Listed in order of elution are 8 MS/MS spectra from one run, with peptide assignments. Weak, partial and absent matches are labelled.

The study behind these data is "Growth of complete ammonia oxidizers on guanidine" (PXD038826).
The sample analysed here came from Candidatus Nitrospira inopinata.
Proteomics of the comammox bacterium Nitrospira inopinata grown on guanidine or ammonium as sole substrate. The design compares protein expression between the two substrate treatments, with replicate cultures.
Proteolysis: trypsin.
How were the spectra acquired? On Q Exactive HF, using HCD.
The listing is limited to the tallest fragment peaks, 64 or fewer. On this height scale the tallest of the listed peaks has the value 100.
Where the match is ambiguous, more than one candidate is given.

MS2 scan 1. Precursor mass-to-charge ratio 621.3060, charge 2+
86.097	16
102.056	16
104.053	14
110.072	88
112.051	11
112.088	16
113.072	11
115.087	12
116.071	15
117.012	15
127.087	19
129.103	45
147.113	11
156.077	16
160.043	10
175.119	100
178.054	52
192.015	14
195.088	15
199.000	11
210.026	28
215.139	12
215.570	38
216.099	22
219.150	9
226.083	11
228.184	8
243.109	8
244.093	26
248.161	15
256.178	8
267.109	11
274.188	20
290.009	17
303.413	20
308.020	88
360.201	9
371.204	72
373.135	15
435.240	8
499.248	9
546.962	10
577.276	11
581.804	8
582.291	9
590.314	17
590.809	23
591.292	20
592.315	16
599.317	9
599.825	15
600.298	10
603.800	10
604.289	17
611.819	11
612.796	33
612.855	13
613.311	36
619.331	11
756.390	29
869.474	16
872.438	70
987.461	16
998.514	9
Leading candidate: NEEIHEELTK [0.90]
Peaks accounted for: imm. L/I = 86.10 | imm. E = 102.06 | imm. H = 110.07 | y1-H2O+ = 129.10 | y1+ = 147.11 | a2+ = 216.10 | b2-H2O+ = 226.08 | b2+ = 244.09 | y2+ = 248.16 | b3+ = 373.14 | y7++ = 435.24 | parent-NH3++ = 612.80 | y5+ = 619.33 | y6+ = 756.39 | y7+ = 869.47 | y8+ = 998.51

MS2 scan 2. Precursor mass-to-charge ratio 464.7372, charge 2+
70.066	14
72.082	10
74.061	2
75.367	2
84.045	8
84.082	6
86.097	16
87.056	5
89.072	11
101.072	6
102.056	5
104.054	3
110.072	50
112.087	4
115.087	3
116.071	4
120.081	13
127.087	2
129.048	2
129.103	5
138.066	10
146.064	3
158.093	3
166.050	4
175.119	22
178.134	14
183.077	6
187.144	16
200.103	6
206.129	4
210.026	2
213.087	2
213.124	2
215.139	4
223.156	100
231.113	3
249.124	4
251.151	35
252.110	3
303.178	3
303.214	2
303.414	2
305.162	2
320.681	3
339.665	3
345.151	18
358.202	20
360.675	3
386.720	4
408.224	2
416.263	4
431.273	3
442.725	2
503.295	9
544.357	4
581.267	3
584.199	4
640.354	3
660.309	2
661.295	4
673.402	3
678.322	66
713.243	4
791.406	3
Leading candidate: HIPDGSFR [0.65]; other [0.35]
Peaks accounted for: imm. P = 70.07 | imm. L/I = 86.10 | imm. H = 110.07 | imm. R-NH3 = 112.09 | imm. F = 120.08 | y1-NH3+ = 158.09 | y1+ = 175.12 | internal PD = 213.09 | a2+ = 223.16 | b2+ = 251.15 | y2-NH3+ = 305.16 | y6++ = 339.67 | y5+ = 581.27 | y6-H2O+ = 660.31 | y6-NH3+ = 661.30 | y6+ = 678.32 | y7+ = 791.41

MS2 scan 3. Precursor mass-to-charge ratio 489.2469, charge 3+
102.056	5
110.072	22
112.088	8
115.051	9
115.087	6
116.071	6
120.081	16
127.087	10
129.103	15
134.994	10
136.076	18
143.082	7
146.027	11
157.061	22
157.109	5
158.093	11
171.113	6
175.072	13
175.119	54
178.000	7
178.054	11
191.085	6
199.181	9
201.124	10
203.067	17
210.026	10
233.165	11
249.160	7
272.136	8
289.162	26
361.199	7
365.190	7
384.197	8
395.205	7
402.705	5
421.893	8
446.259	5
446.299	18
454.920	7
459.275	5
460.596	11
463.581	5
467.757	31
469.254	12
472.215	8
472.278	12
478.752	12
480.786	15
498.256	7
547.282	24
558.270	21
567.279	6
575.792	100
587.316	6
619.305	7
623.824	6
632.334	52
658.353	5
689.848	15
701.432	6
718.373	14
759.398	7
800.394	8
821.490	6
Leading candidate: SDLGHRLEYGYR [0.99]
Peaks accounted for: imm. E = 102.06 | imm. H = 110.07 | imm. R-NH3 = 112.09 | imm. Y = 136.08 | y1-H2O+ = 157.11 | y1-NH3+ = 158.09 | internal LG = 171.11 | a2+ = 175.07 | y1+ = 175.12 | b2+ = 203.07 | y9+++ = 384.20 | y3+ = 395.21 | y10+++ = 421.89 | y7++ = 478.75 | y8++ = 547.28 | y4+ = 558.27 | y9-NH3++ = 567.28 | y9++ = 575.79 | y10-NH3++ = 623.82 | y10++ = 632.33 | y11++ = 689.85 | y6+ = 800.39

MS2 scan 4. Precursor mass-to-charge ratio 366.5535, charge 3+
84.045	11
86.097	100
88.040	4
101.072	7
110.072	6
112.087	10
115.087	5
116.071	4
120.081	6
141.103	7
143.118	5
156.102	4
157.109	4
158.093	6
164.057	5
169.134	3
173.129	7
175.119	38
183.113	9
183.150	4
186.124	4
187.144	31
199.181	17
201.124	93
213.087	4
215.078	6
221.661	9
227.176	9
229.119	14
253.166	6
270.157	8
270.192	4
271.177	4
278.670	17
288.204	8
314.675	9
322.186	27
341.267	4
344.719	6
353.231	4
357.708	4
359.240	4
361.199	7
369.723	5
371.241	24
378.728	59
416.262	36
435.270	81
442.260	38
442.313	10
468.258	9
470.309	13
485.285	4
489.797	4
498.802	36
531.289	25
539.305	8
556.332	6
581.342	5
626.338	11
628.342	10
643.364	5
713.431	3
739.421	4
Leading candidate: DLILSPQRR [0.90]
Peaks accounted for: imm. Q-NH3 = 84.05 | imm. L/I = 86.10 | a1+ = 88.04 | imm. Q = 101.07 | imm. R-NH3 = 112.09 | y1-H2O+ = 157.11 | y1-NH3+ = 158.09 | y1+ = 175.12 | internal LI-CO = 199.18 | a2+ = 201.12 | internal LI = 227.18 | b2+ = 229.12 | y4-NH3++ = 270.16 | y4++ = 278.67 | y5++ = 322.19 | y6-H2O++ = 369.72 | y6++ = 378.73 | y7++ = 435.27 | y4-NH3+ = 539.31 | y4+ = 556.33 | y5-NH3+ = 626.34 | y5+ = 643.36 | y6-NH3+ = 739.42

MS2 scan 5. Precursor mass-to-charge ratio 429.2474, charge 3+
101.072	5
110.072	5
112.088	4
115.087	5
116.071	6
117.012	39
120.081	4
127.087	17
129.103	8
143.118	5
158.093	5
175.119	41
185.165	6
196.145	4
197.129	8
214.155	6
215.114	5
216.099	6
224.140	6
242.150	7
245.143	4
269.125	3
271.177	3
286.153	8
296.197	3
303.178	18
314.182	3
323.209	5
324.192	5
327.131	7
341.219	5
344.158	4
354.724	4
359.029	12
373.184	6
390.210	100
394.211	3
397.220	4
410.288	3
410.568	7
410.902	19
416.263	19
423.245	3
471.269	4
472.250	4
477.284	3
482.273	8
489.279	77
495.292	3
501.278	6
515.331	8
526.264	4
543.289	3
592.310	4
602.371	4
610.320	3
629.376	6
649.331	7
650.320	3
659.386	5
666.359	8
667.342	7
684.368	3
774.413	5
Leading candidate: unassigned

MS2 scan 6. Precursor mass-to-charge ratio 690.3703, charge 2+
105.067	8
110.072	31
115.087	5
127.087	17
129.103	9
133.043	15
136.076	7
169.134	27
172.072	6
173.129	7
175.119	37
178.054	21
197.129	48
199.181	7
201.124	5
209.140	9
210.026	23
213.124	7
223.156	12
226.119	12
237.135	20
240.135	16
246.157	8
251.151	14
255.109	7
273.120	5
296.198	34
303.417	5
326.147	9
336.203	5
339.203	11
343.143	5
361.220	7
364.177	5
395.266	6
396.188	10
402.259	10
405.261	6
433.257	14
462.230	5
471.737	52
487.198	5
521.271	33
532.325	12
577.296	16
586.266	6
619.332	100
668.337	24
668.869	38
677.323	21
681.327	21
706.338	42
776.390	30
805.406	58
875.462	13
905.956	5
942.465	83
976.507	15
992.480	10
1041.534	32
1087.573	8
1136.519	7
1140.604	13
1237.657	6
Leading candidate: not identified

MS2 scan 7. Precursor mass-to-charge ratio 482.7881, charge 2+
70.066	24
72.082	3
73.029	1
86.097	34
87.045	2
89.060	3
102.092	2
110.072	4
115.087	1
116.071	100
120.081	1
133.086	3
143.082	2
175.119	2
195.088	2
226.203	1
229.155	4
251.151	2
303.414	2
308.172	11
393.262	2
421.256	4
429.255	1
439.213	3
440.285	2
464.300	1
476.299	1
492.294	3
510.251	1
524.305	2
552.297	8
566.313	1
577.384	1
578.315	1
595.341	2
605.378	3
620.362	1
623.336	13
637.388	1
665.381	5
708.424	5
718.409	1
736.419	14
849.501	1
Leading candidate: IGHLMLALP [0.90]
Peaks accounted for: imm. P = 70.07 | imm. L/I = 86.10 | imm. H = 110.07 | y1+ = 116.07 | internal GH = 195.09 | y2+ = 229.16 | internal HL = 251.15 | b3+ = 308.17 | a4+ = 393.26 | b4+ = 421.26 | internal LMLA = 429.26 | internal GHLM = 439.21 | a5+ = 524.31 | b5+ = 552.30 | a6+ = 637.39 | b6+ = 665.38 | a7+ = 708.42 | b7-H2O+ = 718.41 | b7+ = 736.42 | b8+ = 849.50

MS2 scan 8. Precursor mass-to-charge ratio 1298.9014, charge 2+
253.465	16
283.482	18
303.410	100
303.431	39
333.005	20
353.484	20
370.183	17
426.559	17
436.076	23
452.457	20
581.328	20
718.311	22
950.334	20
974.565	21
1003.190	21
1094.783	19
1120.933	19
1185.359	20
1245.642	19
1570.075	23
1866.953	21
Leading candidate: unidentified